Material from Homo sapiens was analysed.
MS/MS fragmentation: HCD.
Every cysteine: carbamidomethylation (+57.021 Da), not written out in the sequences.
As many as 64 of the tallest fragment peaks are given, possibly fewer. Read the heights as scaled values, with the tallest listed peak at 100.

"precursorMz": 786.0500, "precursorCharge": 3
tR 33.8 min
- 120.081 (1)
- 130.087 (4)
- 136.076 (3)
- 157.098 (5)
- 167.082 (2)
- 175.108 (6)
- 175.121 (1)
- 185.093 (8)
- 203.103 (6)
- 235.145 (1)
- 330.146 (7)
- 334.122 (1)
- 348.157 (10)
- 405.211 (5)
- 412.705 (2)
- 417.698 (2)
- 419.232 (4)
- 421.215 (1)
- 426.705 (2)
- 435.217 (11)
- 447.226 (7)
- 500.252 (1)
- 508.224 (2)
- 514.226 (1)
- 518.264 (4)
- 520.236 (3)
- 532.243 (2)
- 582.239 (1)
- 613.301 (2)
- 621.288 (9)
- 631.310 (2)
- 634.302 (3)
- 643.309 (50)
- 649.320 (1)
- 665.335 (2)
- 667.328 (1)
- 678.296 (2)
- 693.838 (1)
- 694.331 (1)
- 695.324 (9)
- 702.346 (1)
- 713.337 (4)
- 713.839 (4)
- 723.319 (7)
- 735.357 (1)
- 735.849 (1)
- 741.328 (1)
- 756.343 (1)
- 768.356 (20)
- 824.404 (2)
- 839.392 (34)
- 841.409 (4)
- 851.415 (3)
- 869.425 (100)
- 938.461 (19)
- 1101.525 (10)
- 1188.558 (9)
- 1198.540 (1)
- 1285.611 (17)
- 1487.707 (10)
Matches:
- IANDQGNRTTPSYVAFTDTER, about even, 60%
- LANDQGNRTTPSYVAFTDTER, less likely, 30%
Observed mass: 2355.128 Da
Peak assignments for the leading candidate:
- 869.425: b8
- 643.309: y11++
- 839.392: y7
- 768.356: y6
- 938.461: y8
- 1285.611: y11
- 435.217: b8++
- 1101.525: y9
- 1487.707: y13
- 348.157: PSY internal
- 1188.558: y10
- 621.288: y5
- 185.093: PS internal
- 330.146: PSY-H2O internal
- 447.226: PSYV internal
- 203.103: TT internal
- 175.108: TT-CO internal
- 157.098: PS-CO internal
- 405.211: y3
- 419.232: VAFT internal
- 518.264: PSYVA internal
- 851.415: b8-H2O
- 136.076: Imm-Y
- 634.302: y11-H2O++
- 520.236: y4
- 426.705: b8-NH3++
- 167.082: PS-H2O internal
- 665.335: PSYVAF internal
- 175.121: y1
- 735.357: y13-H2O++
- 735.849: y13-NH3++
- 693.838: y12++
- 120.081: Imm-F